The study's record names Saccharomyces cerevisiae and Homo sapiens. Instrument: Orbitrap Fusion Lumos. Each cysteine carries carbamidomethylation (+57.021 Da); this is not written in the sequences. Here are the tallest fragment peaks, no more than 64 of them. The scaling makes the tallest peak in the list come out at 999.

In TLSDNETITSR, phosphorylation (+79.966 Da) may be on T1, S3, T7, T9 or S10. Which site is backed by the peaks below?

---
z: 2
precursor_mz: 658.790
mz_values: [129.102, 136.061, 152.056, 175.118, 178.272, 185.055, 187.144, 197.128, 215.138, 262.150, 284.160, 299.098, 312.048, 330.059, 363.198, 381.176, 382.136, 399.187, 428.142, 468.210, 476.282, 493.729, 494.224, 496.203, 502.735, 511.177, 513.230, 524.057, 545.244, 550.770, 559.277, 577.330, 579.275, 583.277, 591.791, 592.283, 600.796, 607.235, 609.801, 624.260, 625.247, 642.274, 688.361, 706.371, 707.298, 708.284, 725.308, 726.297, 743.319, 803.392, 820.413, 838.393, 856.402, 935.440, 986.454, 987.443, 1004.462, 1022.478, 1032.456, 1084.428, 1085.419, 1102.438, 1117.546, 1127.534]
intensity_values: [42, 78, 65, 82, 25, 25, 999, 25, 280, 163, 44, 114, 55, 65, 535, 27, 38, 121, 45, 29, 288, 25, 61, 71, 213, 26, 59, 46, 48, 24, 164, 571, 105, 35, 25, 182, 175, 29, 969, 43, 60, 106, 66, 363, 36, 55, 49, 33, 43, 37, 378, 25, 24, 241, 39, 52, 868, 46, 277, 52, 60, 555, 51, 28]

The modification is on S3: TLS(ph)DNETITSR. It is S3, and not T1, that fits b2+ at 215.138 and y9+ at 1102.438. Compatible with y5+ at 577.330, y6+ at 706.371 and y7+ at 820.413: S3. Not compatible: T7. ion(s): y3+ at 363.198, y5+ at 577.330 and y7+ at 820.413 | fits: S3 | does not fit: T9.

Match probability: 99%
Peak assignments:
175.12: y1+
187.14: a2+
197.13: b2-H2O+
215.14: b2+
262.15: y2+
284.16: b3-H3PO4+
363.20: y3+
382.14: b3+
399.19: b4-H3PO4+
476.28: y4+
502.74: y9-H3PO4++
513.23: b5-H3PO4+
559.28: y10-H3PO4++
577.33: y5+
609.80: p-H3PO4++
642.27: b6-H3PO4+
688.36: y6-H2O+
706.37: y6+
743.32: b7-H3PO4+
803.39: y7-NH3+
820.41: y7+
856.40: b8-H3PO4+
935.44: y8+
1004.46: y9-H3PO4+
1084.43: y9-H2O+
1085.42: y9-NH3+
1102.44: y9+
1117.55: y10-H3PO4+